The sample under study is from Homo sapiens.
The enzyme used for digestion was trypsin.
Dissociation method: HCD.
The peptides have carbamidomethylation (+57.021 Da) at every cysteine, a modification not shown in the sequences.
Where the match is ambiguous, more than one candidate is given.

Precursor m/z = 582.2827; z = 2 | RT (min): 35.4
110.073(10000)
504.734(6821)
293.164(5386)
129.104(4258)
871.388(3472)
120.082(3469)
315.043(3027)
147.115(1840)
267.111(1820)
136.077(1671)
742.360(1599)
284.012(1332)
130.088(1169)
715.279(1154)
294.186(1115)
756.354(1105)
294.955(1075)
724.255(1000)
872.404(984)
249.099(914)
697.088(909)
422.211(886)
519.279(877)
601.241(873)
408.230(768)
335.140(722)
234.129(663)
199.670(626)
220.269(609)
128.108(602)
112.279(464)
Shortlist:
1. (ac)-IHENGYNFK	secure
Mods: acetylation on the N-terminus | Elemental formula: C53H74N14O16 | Monoisotopic mass: 1162.5407 Da | Precursor error: +8.7 ppm | Bonds covered: 6 of 8 | Order taken from the database: N4-Y6
Interpreted peaks: imm H (110.073) | y8 2+ (504.734) | b2 (293.164) | y1-H2O (129.104) | y7 (871.388) | imm F (120.082) | y1 (147.115) | internal HE (267.111) | imm Y (136.077) | y6 (742.360) | y1-NH3 (130.088) | y2 (294.186) | b6 (756.354) | internal HE-H2O (249.099) | b3 (422.211) | y3 (408.230) | internal NGY (335.140) | a1 (128.108)